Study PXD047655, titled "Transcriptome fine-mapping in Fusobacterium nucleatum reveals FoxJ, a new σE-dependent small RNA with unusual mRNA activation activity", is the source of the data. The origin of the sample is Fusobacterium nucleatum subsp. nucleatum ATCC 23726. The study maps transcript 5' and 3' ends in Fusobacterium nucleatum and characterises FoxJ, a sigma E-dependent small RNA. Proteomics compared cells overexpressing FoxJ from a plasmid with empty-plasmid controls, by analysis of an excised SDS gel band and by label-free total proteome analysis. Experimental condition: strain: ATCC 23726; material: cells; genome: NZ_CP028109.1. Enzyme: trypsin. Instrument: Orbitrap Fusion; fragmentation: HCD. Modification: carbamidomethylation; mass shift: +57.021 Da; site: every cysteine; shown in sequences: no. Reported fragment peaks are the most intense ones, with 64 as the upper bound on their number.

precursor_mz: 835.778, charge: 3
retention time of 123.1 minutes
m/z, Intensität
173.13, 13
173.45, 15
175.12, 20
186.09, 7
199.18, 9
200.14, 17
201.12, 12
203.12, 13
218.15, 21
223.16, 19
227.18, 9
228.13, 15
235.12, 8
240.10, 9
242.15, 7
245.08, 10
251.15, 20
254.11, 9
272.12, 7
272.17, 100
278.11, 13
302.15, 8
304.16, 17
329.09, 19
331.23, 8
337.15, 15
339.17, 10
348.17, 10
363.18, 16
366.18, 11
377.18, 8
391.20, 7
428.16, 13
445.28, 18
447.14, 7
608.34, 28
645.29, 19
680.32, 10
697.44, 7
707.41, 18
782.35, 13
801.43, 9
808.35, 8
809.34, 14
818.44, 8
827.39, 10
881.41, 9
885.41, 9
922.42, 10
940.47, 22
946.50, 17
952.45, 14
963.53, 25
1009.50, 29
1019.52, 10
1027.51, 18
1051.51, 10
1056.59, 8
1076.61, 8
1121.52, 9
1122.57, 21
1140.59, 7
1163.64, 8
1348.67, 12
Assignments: {"200.14": "y_2-H2O", "201.12": "y_2-NH3", "203.12": "a_2", "218.15": "y_2", "331.23": "y_3", "377.18": "int. VYN", "391.20": "int. QVY", "445.28": "y_4", "608.34": "y_5", "680.32": "b_6", "707.41": "y_6", "818.44": "y_7-NH3", "827.39": "b_7", "940.47": "b_8", "946.50": "y_8-NH3", "963.53": "y_8", "1009.50": "b_9-H2O", "1027.51": "b_9", "1076.61": "y_9", "1122.57": "b_10-H2O", "1140.59": "b_10", "1163.64": "y_10"}
Candidate peptides: {"VMNPHTFISITTSIQQVYNIAK": "99%"}
PTMs: none
Formula: C113H181N29O33S
Calculated monoisotopic mass: 2504.3097 Da
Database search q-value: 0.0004
From protein: ABC transporter, substrate-binding protein (HMPREF0397_1686, D5REQ1)
Position in protein: 123-144
Species: Fusobacterium nucleatum
Neutral mass: 2504.312 Da
Order not fixed by the main ion series: V1-T6, A21-K22